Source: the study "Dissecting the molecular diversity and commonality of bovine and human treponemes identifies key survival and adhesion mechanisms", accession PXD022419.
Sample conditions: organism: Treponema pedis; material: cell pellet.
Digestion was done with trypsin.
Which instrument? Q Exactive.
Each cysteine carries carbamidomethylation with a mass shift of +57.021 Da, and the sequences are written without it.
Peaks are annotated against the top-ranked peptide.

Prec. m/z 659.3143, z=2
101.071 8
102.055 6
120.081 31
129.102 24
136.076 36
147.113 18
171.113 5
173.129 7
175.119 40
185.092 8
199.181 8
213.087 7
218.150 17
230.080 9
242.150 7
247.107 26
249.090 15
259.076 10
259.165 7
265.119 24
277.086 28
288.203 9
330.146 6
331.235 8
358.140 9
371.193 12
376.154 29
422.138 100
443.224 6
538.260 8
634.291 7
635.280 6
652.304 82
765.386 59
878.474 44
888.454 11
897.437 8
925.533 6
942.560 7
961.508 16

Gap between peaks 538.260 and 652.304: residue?
The interval measures 114.044 and matches asparagine (N), residue mass 114.043.

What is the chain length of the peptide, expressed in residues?
Its length is 10 residues.

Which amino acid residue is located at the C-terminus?
Arginine [R].

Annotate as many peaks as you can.
175.119 [y1]; 538.260 [y4]; 652.304 [y5]; 765.386 [y6]; 878.474 [y7]; 634.291 [y5-18]; 635.280 [y5-17]; 961.508 [y8-64]; 422.138 [b3-18]; 102.055 [a1]; 265.119 [a2]; 120.081 [F immonium]; 136.076 [Y immonium]

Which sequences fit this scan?
EYM(ox)LINSFER - 0.98

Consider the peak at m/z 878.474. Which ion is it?
m/z 878.474: y7, the last 7 residues (LINSFER), charge 1+.

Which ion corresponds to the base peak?
That peak, m/z 422.138, is b3-18: the first 3 residues (EYM), charge 1+ after loss of water.

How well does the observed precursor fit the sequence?
From the calculated m/z, 659.3108, an error of +5.3 ppm follows.

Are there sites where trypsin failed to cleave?
No missed sites.